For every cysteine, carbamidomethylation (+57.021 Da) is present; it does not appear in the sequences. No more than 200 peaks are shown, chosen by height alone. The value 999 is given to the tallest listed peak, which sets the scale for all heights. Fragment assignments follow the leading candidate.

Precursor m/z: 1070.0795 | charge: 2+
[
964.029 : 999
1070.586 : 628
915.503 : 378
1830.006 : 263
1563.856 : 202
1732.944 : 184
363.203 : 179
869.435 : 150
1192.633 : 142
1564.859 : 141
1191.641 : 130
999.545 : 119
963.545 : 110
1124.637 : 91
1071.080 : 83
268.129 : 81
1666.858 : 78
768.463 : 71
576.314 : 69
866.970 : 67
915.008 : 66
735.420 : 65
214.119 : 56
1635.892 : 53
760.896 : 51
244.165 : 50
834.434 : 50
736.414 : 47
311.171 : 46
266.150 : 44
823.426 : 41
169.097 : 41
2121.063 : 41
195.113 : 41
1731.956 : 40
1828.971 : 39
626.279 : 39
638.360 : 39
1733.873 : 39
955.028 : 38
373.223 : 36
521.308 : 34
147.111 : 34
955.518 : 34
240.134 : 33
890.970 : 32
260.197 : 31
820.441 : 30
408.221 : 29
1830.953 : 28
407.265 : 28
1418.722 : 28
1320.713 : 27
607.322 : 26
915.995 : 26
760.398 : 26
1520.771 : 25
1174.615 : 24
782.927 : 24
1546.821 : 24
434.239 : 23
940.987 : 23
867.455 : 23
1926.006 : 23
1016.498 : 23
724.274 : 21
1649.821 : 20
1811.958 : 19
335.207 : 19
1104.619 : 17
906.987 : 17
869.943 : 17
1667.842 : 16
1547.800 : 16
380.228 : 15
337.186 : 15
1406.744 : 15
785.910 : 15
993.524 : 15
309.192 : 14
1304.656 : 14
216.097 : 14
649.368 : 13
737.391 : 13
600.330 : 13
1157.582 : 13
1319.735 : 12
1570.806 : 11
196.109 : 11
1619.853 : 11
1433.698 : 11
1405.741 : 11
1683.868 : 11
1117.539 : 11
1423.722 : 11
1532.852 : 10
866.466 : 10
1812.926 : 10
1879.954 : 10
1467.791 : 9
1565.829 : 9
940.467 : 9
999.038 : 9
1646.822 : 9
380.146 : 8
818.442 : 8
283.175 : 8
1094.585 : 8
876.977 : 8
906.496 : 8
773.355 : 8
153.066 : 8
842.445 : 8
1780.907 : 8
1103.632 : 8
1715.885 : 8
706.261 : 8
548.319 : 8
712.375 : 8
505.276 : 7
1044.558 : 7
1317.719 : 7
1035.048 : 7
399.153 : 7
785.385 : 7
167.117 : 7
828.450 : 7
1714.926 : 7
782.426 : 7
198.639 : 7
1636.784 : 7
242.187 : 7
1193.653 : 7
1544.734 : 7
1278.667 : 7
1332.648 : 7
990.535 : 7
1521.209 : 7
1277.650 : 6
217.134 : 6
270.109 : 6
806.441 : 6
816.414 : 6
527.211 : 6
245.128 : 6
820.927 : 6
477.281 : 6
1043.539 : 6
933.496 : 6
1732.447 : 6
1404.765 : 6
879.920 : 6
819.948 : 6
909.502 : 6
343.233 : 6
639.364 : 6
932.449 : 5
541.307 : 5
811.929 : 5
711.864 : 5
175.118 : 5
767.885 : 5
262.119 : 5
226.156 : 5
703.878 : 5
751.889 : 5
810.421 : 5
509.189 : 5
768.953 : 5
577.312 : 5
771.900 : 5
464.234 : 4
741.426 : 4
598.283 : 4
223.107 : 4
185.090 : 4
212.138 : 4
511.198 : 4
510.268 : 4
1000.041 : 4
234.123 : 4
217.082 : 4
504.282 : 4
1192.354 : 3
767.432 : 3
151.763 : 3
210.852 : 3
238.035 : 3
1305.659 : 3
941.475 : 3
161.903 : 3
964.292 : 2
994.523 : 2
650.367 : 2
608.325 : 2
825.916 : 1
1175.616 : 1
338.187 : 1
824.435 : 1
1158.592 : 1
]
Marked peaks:
147.111 y1+ +K
260.197 y2+ +I
407.265 y3+ +F
521.308 y4+ +N
649.368 y6+ +GA
823.426 y8+ +SS
993.524 y10+ +GL
1094.585 y11+ +T
1191.641 y12+ +P
1319.735 y13+ +K
1563.856 y15+ +PF
782.426 y15++
1731.956 y17+ +PA
866.466 y17++
1828.971 y18+ +P
915.008 y18++
963.545 y19++ +P
999.038 y20++ +A
214.119 b3+ +AAA
311.171 b4+ +P
408.221 b5+ +P
505.276 b6+ +P
576.314 b7+ +A
820.441 b9+ +PF
1547.800 b17+
866.970 b19++ +AN
1879.954 b20+ +F
242.187 y2-H2O+
504.282 y4-NH3+
1174.615 y12-NH3+
1546.821 y15-NH3+
1714.926 y17-NH3+
1811.958 y18-NH3+
906.496 y18-NH3++
955.028 y19-NH3++
990.535 y20-NH3++
196.109 b3-H2O+
737.391 b16-NH3++
1715.885 b19-NH3+
283.175 a4+
380.228 a5+
477.281 a6+
548.319 a7+
216.097 SGA internal
240.134 AAP internal
266.150 APP internal
337.186 AAPP internal
363.203 APPP internal
373.223 PFK internal
510.268 PPAPF internal
607.322 PPPAPF internal
338.187 AAPP internal iso1
577.312 b7+ iso1
608.325 PPPAPF internal iso1
650.367 y6+ iso1
824.435 y8+ iso1
994.523 y10+ iso1
1175.616 y12-NH3+ iso1
1564.859 y15+ iso1
ID: AAAPPPAPFKPTGLSSGANFIK, probability 0.99
Modifications: none | Theoretical neutral mass: 2138.1524 Da | Explained intensity: 27% | Protein match: SH3 domain-containing protein (SMACR_07376, A0A8S8ZRZ9) | Protein's organism: Sordaria macrospora

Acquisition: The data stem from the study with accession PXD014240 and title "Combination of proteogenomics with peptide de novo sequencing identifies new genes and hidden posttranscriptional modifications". Sample origin: Sordaria macrospora. Proteolysis was carried out with trypsin.